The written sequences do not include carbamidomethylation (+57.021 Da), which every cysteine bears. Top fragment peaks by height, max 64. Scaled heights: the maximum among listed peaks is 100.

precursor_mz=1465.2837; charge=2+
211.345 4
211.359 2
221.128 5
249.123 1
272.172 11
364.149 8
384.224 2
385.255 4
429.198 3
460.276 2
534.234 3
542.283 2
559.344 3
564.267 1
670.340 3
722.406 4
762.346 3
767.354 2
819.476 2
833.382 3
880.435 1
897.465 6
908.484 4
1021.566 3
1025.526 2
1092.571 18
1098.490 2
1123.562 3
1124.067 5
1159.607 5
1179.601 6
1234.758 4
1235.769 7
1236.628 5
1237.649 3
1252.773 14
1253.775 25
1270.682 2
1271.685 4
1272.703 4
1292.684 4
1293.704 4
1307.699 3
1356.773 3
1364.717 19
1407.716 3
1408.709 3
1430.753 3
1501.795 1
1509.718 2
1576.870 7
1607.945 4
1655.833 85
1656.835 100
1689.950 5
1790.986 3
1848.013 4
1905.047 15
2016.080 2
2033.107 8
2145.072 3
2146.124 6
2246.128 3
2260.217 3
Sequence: AIEDLQNLQGGTLIVGASQTTGTYLLPR (very strong, 99%)
Modified residues: none
Precursor error: -1.0 ppm
Cleavages seen: 15 of 27
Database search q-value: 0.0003
From protein: Probable RuBisCO transcriptional regulator (rbcR, P73123)
Protein positions: 86-113
Residues the ladder does not order: A1-D4, N7-L8, I14-V15, A17-Q19, G22-L25, P27-R28
Fragment ions: y(2) = 272.172, y(3) = 385.255, b(4) = 429.198, b(5) = 542.283, b(6) = 670.340, b(7)-NH3 = 767.354, y(7) = 819.476, b(8)-NH3 = 880.435, b(8) = 897.465, y(9) = 1021.566, b(9) = 1025.526, y(12) = 1307.699, y(13) = 1364.717, y(15) = 1576.870, y(16) = 1689.950, y(17) = 1790.986, y(18) = 1848.013, y(19) = 1905.047, y(20)-NH3 = 2016.080, y(20) = 2033.107, y(22) = 2260.217

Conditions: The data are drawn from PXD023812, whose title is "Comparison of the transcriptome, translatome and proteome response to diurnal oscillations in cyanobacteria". The sample is from Synechocystis sp. PCC 6803 substr. GT-I. Protease for the digest: trypsin. MS2 spectra: HCD, acquired on Q Exactive HF.